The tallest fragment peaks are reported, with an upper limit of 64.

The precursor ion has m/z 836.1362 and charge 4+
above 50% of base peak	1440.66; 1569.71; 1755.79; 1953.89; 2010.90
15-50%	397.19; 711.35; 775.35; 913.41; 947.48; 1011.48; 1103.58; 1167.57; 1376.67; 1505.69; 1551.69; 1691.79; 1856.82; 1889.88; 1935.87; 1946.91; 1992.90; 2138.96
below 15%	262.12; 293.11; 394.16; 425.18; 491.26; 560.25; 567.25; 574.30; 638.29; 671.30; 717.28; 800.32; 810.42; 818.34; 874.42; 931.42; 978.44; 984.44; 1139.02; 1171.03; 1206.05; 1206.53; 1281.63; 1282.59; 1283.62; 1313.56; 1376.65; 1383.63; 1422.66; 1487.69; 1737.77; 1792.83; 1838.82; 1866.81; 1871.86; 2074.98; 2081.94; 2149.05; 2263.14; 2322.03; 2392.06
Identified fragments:
262.12: b3
293.11: int YE
394.16: int YET
397.19: a4
425.18: b4
491.26: y4
574.30: y5-64
638.29: y5
711.35: y6-64
717.28: b6
775.35: y6
800.32: b7-18
810.42: y7-64
818.34: b7
874.42: y7
913.41: b8-18
931.42: b8
947.48: y8-64
984.44: b9-18
1011.48: y8
1103.58: y10-64
1167.57: y10
1206.05: y24^2
1282.59: y11
1313.56: b14-18
1376.67: y13-64
1383.63: y12
1422.66: y13-18
1440.66: y13
1551.69: y14-18
1569.71: y14
1691.79: y15-64
1737.77: y15-18
1755.79: y15
1792.83: y16-64
1838.82: y16-18
1856.82: y16
1889.88: y17-64
1935.87: y17-18
1946.91: y18-64
1953.89: y17
1992.90: y18-18
2010.90: y18
2081.94: y19
2138.96: y20
2322.03: y23-18
Match: GFGYYETIAGGSGAGPTWEGTDGVHVHM[+15.9949]TNTR
Chance of being right: 90%
Error: +9.4 ppm
Explained intensity: 88%
Bond coverage: 21 of 31
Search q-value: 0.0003
Protein match: 5-oxoprolinase (SMACR_03136, A0A8S8ZXX1)
Protein positions: 1162-1193

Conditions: The sample analysed here came from Sordaria macrospora. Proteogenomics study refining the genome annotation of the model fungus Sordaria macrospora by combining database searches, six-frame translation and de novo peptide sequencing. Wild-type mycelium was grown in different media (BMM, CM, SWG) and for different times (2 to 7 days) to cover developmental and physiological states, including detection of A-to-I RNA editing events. Recorded for this sample: strain: R19027 (wild type); genotype: wild type; genome: PRJNA391581; material: mycelium; time: 7 days; medium: BMM liquid medium; method: trypsin digestion, pH 8. The peptides result from digestion with trypsin.